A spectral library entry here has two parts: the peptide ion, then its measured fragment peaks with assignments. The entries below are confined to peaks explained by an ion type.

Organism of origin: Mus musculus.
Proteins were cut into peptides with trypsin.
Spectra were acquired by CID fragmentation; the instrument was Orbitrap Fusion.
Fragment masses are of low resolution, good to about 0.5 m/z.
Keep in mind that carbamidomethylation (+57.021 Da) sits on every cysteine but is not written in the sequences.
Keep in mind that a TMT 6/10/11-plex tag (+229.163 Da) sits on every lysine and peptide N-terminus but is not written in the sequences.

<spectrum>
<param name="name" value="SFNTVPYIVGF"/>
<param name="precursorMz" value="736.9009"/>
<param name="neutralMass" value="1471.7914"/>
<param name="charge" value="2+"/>
<mzs>322.4 695.5 696.5 728.0 778.5 779.5 794.6 875.6 1038.8 1151.8 1152.8</mzs>
<intensities>4 70 4 3 100 6 3 1 5 15 3</intensities>
<label>"y3+" "y6+" "y6+ isotope" "p-H2O++" "b5+" "b5+ isotope" "y7+" "b6+" "b7+" "b8+" "b8+ isotope"</label>
</spectrum>
Confidence: high, 99%

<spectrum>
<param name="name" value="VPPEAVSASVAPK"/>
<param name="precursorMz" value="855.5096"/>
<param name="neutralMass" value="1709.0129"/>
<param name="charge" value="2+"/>
<mzs>301.4 329.3 376.3 426.4 473.4 474.5 494.4 544.5 643.5 652.4 653.4 691.5 723.6 730.5 801.7 802.6 822.7 823.7 846.6 888.6 889.5 909.6 980.7 987.7 1058.9 1067.8 1148.7 1166.9 1237.9 1284.9 1382.0 1383.0</mzs>
<intensities>4 14 4 2 27 2 4 12 5 6 3 100 3 7 4 1 7 2 10 10 3 8 3 2 4 5 2 10 20 3 62 7</intensities>
<label>"a1+" "b1+" "y1+" "b2+" "y2+" "y2+ isotope" "y8++" "y3+" "y4+" "b4+" "b4+ isotope" "y12++" "b5+" "y5+" "y6+" "y6+ isotope" "b6+" "b6+ isotope" "p-H2O++" "y7+" "y7+ isotope" "b7+" "b8+" "y8+" "y9+" "b9+" "b10-H2O+" "b10+" "b11+" "y11+" "y12+" "y12+ isotope"</label>
</spectrum>
Confidence: high, 99%